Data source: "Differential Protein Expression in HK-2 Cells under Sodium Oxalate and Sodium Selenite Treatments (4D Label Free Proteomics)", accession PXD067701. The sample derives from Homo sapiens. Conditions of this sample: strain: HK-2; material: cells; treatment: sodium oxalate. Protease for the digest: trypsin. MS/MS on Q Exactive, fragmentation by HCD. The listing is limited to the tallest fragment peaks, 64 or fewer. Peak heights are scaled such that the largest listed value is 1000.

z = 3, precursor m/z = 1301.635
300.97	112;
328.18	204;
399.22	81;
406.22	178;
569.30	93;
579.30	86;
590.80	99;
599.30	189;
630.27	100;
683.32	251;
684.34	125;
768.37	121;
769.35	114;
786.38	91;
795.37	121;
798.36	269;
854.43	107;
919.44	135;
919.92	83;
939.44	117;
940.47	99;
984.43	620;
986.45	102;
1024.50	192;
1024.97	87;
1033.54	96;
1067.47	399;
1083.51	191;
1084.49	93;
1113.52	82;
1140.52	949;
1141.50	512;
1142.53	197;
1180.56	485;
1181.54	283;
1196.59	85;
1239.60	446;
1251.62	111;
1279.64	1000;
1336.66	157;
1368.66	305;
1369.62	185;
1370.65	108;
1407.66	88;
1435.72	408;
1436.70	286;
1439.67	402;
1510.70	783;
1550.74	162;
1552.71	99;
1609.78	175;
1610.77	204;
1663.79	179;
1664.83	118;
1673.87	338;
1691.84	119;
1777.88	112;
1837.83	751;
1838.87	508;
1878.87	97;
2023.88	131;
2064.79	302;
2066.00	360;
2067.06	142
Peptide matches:
1) IQAEHSESGQLVGVDLNTGEPMVAAEVGVWDNYC[+57.0215]VK isolated at M+1, more likely than not, 65%
2) IQAEHSESGQLVGVDLN[+0.9840]TGEPMVAAEVGVWDNYC[+57.0215]VK, less likely, 15%
3) something unlisted, less likely, 20%
The extra dalton could be deamidation or an isotope peak.
Protein match: T-complex protein 1 subunit zeta (CCT6A, P40227)
Protein positions: 466-501
Measured neutral mass: 3901.883 Da (M+1 peak)
Assignments, taking the likeliest candidate:
ion	m/z
y3	406.22
b5	579.30
y5	683.32
b7	795.37
y6	798.36
y16^2	919.44
b9	939.44
y7	984.43
b20-NH3^2	1024.50
b10	1067.47
y8	1083.51
y9	1140.52
b11	1180.56
b23^2	1196.59
y10	1239.60
b12	1279.64
b13	1336.66
y11	1368.66
b14	1435.72
y12	1439.67
y13	1510.70
b15	1550.74
y14	1609.78
b17	1777.88
y16	1837.83